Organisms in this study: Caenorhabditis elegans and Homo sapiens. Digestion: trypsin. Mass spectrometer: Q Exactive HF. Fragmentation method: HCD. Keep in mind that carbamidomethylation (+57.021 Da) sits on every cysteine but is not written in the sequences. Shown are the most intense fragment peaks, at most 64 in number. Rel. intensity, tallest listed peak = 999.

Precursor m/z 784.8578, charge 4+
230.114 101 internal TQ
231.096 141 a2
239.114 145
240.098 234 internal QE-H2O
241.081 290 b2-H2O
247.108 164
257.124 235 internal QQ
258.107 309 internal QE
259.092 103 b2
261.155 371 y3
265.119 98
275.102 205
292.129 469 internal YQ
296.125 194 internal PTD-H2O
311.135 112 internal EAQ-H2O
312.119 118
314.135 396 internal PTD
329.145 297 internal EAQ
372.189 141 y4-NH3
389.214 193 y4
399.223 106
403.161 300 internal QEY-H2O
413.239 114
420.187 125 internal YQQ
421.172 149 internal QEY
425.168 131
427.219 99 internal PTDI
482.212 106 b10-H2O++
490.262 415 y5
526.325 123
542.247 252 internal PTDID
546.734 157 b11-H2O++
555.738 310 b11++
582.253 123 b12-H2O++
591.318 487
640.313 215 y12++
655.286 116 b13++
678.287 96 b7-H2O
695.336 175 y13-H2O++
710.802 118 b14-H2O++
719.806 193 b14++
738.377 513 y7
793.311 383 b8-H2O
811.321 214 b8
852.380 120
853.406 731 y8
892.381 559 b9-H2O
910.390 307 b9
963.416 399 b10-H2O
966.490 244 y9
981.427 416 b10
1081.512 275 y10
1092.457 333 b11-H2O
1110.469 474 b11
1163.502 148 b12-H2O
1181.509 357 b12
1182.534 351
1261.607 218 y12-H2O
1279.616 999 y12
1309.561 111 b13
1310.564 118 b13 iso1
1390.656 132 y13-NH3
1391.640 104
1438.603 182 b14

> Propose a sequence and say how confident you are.
EETGAHADVAEAQEYQQPTDIDFTTQGGK
ID confidence: very high, 99%

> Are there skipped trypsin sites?
There are none.

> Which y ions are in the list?
y3, y4, y5, y7, y8, y9, y10 and y12.

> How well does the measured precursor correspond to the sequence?
Referenced to the computed m/z of 784.8549, the error is +3.7 ppm.

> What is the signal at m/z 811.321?
Identity of m/z 811.321: b8 - the first 8 residues (EETGAHAD), charge 1+.